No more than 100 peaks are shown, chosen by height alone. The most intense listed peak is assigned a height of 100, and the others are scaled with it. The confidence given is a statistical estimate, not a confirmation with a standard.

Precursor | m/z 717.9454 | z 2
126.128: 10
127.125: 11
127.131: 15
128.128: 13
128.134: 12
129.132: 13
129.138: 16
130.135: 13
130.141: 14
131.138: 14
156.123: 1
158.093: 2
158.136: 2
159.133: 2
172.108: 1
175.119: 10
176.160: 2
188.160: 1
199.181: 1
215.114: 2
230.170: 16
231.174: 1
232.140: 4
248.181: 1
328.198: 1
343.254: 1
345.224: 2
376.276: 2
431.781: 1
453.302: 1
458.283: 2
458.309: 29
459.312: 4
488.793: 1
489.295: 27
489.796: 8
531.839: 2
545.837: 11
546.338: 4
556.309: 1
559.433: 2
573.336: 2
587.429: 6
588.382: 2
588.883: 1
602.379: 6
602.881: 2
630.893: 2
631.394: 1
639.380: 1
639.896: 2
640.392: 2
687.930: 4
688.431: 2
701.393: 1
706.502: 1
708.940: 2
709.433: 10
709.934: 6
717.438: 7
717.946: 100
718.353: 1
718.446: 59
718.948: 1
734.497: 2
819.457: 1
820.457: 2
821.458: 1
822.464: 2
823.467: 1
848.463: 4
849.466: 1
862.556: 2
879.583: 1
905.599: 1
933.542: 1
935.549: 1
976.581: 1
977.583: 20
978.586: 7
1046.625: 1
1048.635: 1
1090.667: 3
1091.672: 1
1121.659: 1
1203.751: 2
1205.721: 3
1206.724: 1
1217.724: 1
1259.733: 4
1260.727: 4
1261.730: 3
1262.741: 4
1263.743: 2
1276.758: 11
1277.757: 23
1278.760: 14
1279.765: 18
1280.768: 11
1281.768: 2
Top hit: (+229.16)-K(+229.16)FQDLIGR
Confidence: firm
Chemical formula: C60[13C]8H113N15[15N]2O16
Calculated mass: 1433.8760 Da
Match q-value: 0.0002
Residues whose order the peaks leave open: none
Peak labels:
  126.128 reporter
  127.125 reporter
  127.131 reporter
  128.128 reporter
  128.134 reporter
  129.132 reporter
  129.138 reporter
  130.135 reporter
  130.141 reporter
  131.138 reporter
  158.093 y1-NH3+
  175.119 y1+
  215.114 y2-NH3+
  230.170 cleaved tag
  231.174 cleaved tag isotope
  232.140 y2+
  328.198 y3-NH3+
  345.224 y3+
  458.309 y4+
  459.312 y4+ isotope
  489.295 b4++
  489.796 b4++ isotope
  545.837 b5++
  546.338 b5++ isotope
  556.309 y5-NH3+
  559.433 a1+
  573.336 y5+
  587.429 b1+
  602.379 b6++
  602.881 b6++ isotope
  630.893 b7++
  631.394 b7++ isotope
  701.393 y6+
  706.502 a2+
  708.940 p-H2O++
  709.433 p-NH3++
  709.934 p-NH3++ isotope
  717.946 p++
  718.446 p++ isotope
  718.948 p++ 2nd isotope
  734.497 b2+
  848.463 y7+
  849.466 y7+ isotope
  862.556 b3+
  977.583 b4+
  978.586 b4+ isotope
  1090.667 b5+
  1091.672 b5+ isotope
  1203.751 b6+

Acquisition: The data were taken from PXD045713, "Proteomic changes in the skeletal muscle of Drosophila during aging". The sample derives from Drosophila melanogaster. Sample conditions: run type: fraction series; strain: w1118; material: thorax (skeletal muscle), male; mixed conditions: age 1 week and 8 weeks; fraction: 11. The digesting enzyme was trypsin. Instrument = Orbitrap Fusion; fragmentation = HCD.